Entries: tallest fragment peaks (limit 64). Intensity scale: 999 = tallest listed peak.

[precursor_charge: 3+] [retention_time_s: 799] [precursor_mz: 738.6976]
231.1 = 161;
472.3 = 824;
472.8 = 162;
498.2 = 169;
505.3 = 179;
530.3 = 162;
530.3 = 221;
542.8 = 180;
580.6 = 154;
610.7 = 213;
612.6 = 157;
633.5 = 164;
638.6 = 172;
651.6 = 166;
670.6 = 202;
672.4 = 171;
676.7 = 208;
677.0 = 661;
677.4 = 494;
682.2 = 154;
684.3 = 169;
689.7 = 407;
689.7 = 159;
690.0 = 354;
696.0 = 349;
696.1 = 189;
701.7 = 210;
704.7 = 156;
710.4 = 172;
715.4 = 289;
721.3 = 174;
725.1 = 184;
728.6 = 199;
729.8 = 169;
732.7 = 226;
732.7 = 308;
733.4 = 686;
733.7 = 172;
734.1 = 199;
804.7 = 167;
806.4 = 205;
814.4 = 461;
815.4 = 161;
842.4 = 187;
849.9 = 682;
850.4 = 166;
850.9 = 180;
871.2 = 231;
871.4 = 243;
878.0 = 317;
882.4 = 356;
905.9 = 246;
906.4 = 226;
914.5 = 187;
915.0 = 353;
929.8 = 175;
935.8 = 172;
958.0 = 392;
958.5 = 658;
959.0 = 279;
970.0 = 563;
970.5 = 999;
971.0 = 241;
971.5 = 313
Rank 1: ADLSEAANRNNDALRQAKQE, probability 99%
Modifications: none
Error: -3.4 ppm
Specificity: one end was not made by the enzyme
Interpreted peaks:
472.3  y8++
814.4  y14++
849.9  y15++
915.0  y16++
958.5  y17++
677.0  y18+++
728.6  b14++
806.4  b15++
970.5  b18++
689.7  b19+++
498.2  b5-H2O
732.7  p-H2O+++

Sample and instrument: Sample organism: Homo sapiens. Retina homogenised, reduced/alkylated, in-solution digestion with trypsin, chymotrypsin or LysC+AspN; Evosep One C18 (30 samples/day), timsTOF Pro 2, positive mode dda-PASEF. Experimental condition: material: neural retina; clinical group: healthy (no visual impairment). Enzymatic digestion was performed using chymotrypsin. Instrument: timsTOF Pro 2. Fragment tolerance: 0.5 m/z.